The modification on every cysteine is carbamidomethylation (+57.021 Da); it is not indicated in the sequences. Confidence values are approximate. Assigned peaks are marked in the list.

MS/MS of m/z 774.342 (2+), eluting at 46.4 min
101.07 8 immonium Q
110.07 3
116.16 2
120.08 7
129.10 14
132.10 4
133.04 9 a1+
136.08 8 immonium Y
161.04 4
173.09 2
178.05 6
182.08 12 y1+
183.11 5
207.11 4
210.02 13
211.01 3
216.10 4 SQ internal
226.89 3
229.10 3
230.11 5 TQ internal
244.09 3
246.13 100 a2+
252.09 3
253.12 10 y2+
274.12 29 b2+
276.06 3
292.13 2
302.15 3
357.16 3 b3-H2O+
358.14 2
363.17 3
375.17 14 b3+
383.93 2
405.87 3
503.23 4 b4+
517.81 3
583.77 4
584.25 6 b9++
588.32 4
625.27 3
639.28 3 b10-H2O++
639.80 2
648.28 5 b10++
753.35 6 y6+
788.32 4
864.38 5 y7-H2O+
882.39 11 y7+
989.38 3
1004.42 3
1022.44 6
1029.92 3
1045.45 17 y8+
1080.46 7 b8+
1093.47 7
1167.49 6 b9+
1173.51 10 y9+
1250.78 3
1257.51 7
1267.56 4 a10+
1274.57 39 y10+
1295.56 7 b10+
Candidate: CITQYERESQAY
Match confidence: confident, 99%
Chemical formula: C65H98N18O24S
Theoretical neutral mass: 1546.6722 Da
Explained intensity: 69%
Cleavages seen: 9 of 11
Protein's organism: Homo sapiens
Observed mass: 1546.669 Da
Specificity: one end was not made by the enzyme
Residues the ladder does not order: C1-I2, R7-E8

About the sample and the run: Organism: Homo sapiens. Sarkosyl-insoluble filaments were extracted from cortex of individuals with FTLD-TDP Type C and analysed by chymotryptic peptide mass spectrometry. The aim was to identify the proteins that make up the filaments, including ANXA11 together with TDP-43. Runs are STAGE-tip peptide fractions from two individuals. The sample: material: prefrontal cortex, sarkosyl-insoluble filament extract; clinical group: FTLD-TDP type C; extract: sarkosyl-insoluble, chymotrypsin digest; fraction: 1. enzyme=chymotrypsin. Fragmentation by HCD; spectra measured on Q Exactive Plus.